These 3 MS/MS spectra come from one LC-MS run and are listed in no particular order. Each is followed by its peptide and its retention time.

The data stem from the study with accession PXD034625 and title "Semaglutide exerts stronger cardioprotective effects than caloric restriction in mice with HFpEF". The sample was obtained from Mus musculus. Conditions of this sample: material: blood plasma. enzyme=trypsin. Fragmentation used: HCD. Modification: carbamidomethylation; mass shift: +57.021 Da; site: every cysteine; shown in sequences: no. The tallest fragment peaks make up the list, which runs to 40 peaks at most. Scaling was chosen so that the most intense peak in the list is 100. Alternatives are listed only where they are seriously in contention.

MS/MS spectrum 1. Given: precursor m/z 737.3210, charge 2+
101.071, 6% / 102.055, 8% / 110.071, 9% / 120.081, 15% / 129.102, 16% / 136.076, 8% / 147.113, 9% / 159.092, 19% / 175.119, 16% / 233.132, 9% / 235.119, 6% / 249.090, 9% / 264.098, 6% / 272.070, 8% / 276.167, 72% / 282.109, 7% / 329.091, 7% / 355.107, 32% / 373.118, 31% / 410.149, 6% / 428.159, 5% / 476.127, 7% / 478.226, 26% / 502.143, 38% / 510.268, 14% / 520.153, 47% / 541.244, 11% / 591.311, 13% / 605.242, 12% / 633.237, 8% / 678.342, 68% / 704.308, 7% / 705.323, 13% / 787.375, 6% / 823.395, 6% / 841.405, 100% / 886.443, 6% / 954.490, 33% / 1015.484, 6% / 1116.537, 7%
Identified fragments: 175.119 y1 +R, 276.167 y2 +T, 478.226 y4 +SD, 591.311 y5 +I, 678.342 y6 +S, 841.405 y7 +Y, 954.490 y8 +I, 272.070 b2 +[Gln->pyro-Glu]-QC, 373.118 b3 +T, 520.153 b4 +M[Oxidation], 633.237 b5 +I, 823.395 y7-H2O, 355.107 b3-H2O, 502.143 b4-H2O, 605.242 a5, 705.323 prec-CH4SO++, 249.090 internal TM[Oxidation], 101.071 imm(Q), 136.076 imm(Y)
Top candidate: [Gln->pyro-Glu]-QCTM[Oxidation]IYSISDTR
Est. probability: 0.99
Recorded at 37.2 min

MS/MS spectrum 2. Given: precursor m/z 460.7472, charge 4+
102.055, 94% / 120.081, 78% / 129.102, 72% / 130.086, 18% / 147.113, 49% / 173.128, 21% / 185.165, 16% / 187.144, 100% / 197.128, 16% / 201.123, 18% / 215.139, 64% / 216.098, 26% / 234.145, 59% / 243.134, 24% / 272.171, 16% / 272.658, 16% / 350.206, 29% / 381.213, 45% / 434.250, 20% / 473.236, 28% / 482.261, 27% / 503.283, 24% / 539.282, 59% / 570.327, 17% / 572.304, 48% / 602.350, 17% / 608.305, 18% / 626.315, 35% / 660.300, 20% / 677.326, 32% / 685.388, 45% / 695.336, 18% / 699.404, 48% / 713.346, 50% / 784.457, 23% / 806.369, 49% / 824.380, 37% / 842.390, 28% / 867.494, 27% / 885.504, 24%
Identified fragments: 147.113 y1 +K, 234.145 y2 +S, 381.213 y3 +F, 482.261 y4 +T, 539.282 y5 +G, 626.315 y6 +S, 713.346 y7 +S, 842.390 y8 +E, 216.098 b2 +SQ, 473.236 b4 +KE, 572.304 b5 +V, 685.388 b6 +L, 784.457 b7 +V, 885.504 b8 +T, 129.102 y1-H2O, 130.086 y1-NH3, 608.305 y6-H2O, 695.336 y7-H2O, 824.380 y8-H2O, 867.494 b8-H2O, 434.250 b8-H2O++, 173.128 internal VT-CO, 187.144 internal TI-CO, 197.128 internal TI-H2O, 201.123 internal VT, 215.139 internal TI, 243.134 internal IE, 102.055 imm(E), 120.081 imm(F)
Top candidate: SQKEVLVTIESSGTFSK
Est. probability: 0.99
Recorded at 33.0 min

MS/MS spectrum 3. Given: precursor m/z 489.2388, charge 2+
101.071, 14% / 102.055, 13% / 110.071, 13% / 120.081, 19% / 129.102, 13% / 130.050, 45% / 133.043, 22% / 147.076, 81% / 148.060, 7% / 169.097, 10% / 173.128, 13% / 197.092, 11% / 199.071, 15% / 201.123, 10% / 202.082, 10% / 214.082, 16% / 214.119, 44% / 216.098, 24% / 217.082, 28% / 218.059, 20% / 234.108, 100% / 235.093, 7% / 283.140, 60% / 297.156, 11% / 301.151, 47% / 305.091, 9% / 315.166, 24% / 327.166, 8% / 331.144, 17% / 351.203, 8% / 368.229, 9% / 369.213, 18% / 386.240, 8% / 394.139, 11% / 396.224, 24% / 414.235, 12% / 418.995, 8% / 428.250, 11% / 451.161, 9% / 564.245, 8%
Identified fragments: 147.076 y1 +Q, 234.108 y2 +S, 394.139 y3 +C, 451.161 y4 +G, 564.245 y5 +L, 214.119 b2 +VN, 301.151 b3 +S, 414.235 b4 +I, 130.050 y1-NH3, 216.098 y2-H2O, 217.082 y2-NH3, 197.092 b2-NH3, 283.140 b3-H2O, 396.224 b4-H2O, 386.240 a4, 173.128 internal SI-CO, 201.123 internal SI, 202.082 internal NS, 218.059 internal GC, 297.156 internal NSI-H2O, 305.091 internal GCS, 315.166 internal NSI, 331.144 internal LGC, 428.250 internal NSIL, 101.071 imm(Q), 133.043 imm(C(cam))
Top candidate: VNSILGCSQ
Est. probability: 0.99
Recorded at 31.6 min